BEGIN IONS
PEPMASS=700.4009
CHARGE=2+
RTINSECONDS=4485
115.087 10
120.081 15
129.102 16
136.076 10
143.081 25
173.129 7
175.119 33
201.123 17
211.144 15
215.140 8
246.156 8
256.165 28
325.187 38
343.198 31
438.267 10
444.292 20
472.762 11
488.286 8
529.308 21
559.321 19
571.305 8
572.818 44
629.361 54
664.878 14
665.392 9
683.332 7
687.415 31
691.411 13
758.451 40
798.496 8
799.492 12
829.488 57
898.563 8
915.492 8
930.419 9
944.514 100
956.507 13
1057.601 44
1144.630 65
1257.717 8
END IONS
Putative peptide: AALSLDAAKDVVAR
Chance of being right: 99%
Lower-ranked matches: -
Modifications: none
Matched intensity: 84%
Residues whose order the peaks leave open: none
Labelled peaks: y9 944.514; y11 1144.630; y8 829.488; y12++ 629.361; y11++ 572.818; y10 1057.601; y7 758.451; b4-H2O 325.187; y1 175.119; b4 343.198; y6 687.415; b3 256.165; b2 143.081; y10++ 529.308; y4 444.292; y5 559.321; internal LS 201.123; y13++ 664.878; b10 956.507; y9++ 472.762; a2 115.087; b5-H2O 438.267; y12 1257.717; b6 571.305; y2 246.156; internal LS-CO 173.129

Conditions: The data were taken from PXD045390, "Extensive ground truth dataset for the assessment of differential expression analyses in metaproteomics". Protein digestion was performed with trypsin. Acquisition details: instrument Orbitrap Exploris 480, fragmentation HCD.